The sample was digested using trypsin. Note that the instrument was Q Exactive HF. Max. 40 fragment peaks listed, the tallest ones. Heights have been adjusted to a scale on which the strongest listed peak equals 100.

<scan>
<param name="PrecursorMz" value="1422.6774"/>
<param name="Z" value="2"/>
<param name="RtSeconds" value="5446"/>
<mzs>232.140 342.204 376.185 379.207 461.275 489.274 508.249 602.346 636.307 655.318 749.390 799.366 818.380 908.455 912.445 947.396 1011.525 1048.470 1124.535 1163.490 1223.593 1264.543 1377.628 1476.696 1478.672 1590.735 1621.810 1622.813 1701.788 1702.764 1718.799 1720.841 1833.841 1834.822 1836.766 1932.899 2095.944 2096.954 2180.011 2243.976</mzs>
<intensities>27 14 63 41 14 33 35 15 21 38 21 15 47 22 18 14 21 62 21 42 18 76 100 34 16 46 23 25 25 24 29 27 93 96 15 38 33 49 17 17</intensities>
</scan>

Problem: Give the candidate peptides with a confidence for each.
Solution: IFDLLM[Oxidation]YVDQNVLTDTEYFEFGR
Confidence: 0.99

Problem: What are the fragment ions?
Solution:
y2+	232.14
y3+	379.21
y4+	508.25
y5+	655.32
y6+	818.38
y8+	1048.47
y9+	1163.49
y10+	1264.54
y11+	1377.63
y12+	1476.70
y13+	1590.74
y14+	1718.80
y15+	1833.84
y16+	1932.90
y17+	2095.94
b3+	376.19
b4+	489.27
b5+	602.35
b6+	749.39
b7+	912.45
b8+	1011.53
a4+	461.28
int. DLL	342.20
y17+ 13C	2096.95

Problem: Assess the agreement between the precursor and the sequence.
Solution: Theoretical m/z = 1422.6755, thus error = +1.4 ppm.

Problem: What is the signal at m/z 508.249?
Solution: m/z 508.249 represents y4+, namely the last 4 residues (EFGR), charge 1+.

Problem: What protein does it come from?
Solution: Uncharacterized protein (100118531, A0A7M6UVR8), residues 40 to 62; number of other genes with the same peptide: 1.